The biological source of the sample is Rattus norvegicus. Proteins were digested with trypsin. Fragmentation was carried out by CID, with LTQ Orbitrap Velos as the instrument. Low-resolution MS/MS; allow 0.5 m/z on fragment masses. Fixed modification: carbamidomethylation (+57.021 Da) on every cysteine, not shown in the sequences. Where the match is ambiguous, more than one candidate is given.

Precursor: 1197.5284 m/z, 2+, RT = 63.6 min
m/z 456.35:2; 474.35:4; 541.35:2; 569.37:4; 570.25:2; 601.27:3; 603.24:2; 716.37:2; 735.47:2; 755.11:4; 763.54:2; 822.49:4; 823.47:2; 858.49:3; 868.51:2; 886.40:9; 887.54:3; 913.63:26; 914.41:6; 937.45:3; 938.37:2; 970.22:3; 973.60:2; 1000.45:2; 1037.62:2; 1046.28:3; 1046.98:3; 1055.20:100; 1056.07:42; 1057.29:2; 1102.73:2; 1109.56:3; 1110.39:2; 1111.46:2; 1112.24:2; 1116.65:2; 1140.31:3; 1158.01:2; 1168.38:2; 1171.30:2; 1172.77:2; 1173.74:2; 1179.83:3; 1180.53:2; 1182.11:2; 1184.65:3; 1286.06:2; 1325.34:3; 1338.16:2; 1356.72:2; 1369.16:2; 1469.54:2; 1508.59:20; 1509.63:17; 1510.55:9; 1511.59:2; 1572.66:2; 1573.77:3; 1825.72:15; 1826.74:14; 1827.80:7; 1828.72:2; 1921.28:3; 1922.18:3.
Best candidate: DGIP(ox)GLP(ox)GFP(ox)GTQGDDGSGFP(ox)GER [0.70]
Measured neutral mass: 2393.042 Da
Ion assignments:
y4+	474.35
a6+	541.35
b6+	569.37
b6+ isotope	570.25
y15++	755.11
y8+	822.49
y8+ isotope	823.47
a9+	858.49
b9-H2O+	868.51
b9+	886.40
b9+ isotope	887.54
y18++	913.63
y9+	937.45
y9+ isotope	938.37
y19++	970.22
y21++	1055.20
y22-H2O++	1102.73
y11+	1109.56
y11+ isotope	1110.39
y22++	1111.46
y23++	1140.31
y15+	1508.59
y15+ isotope	1509.63
b16+	1572.66
y18+	1825.72
y18+ isotope	1826.74